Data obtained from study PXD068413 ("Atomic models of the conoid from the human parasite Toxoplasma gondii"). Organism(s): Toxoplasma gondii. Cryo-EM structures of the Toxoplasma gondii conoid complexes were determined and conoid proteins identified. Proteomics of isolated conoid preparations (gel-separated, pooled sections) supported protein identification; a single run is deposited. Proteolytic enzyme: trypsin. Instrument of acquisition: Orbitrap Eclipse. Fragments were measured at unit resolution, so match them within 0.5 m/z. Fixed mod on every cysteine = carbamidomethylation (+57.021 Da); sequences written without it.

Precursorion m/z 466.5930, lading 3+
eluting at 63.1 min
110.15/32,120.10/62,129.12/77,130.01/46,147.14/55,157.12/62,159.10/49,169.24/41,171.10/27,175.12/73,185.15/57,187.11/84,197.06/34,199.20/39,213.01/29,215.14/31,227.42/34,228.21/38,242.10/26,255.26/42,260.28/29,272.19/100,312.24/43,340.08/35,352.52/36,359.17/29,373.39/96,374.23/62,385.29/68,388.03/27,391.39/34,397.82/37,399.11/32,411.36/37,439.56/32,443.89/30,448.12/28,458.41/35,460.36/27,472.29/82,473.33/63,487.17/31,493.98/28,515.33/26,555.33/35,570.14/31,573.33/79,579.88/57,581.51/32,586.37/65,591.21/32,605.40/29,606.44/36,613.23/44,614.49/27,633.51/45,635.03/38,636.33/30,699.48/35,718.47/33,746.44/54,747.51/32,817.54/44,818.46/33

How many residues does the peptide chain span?
Peptide length = 13 residues.

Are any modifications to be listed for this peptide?
Negative.

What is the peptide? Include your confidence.
- LGLTPVDETSIPR (confidence 0.99)

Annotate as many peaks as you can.
y2+ 272.19
y4+ 472.29
y5+ 573.33
y1+ 175.12
y3+ or b4+ 385.29
y1-H2O+ 157.12
y11-H2O++ 605.40
y11++ 614.49
b2+ 171.10

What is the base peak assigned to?
At m/z 272.19 the ion is y2+, which denotes the last 2 residues (PR), charge 1+.

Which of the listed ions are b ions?
b2.

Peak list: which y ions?
y1, y2, y4, y5 and y11.